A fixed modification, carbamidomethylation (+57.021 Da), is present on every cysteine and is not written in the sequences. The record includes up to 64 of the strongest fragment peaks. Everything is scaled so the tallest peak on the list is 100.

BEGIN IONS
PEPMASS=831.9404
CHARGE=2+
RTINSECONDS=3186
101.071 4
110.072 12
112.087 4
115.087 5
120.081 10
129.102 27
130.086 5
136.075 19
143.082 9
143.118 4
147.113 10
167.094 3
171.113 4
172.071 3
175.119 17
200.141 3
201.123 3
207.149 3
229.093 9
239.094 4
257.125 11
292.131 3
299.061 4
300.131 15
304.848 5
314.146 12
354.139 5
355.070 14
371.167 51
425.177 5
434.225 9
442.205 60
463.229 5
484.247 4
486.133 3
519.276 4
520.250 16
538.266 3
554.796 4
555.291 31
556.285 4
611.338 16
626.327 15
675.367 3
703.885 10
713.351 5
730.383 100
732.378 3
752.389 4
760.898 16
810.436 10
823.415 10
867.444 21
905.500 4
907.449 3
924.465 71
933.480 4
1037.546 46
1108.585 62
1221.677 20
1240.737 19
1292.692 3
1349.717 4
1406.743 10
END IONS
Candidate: [Carbamyl]-VNGGAIALGHPLGGSGSR
Probability correct: 99%
Lower-ranked matches: none
Modifications: carbamylation on the N-terminus
Molecular formula: C69H115N25O23
Calculated mass: 1661.8598 Da
Precursor error: +3.9 ppm
Cleavages seen: 13 of 17
Order not fixed by the main ion series: P11-L12, G14-S17
Matched peaks: y8 730.383, y10 924.465, y12 1108.585, b5 442.205, b4 371.167, y11 1037.546, b6 555.291, y9 867.444, y13 1221.677, y1 175.119, y13²⁺ 611.338, y17²⁺ 760.898, y6 520.250, b7 626.327, internal NGGA 300.131, immonium H 110.072, b3 314.146, b2 257.125, parent-NH3²⁺ 823.415, y16 1406.743, y16²⁺ 703.885, b1 143.082, internal NGG 229.093, y9²⁺ 434.225, b5-NH3 425.177, a1 115.087, y5 463.229, y8-NH3 713.351, b4-NH3 354.139, y11²⁺ 519.276, a10 905.500, internal LG-CO 143.118, y17-NH3²⁺ 752.389, immonium R-NH3 112.087, b10 933.480, y15 1349.717, y12²⁺ 554.796, internal LG 171.113, y15²⁺ 675.367, y14 1292.692, y10-NH3 907.449, b6-NH3 538.266, internal NG 172.071

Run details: This sample is of Homo sapiens origin. Fragmentation = HCD.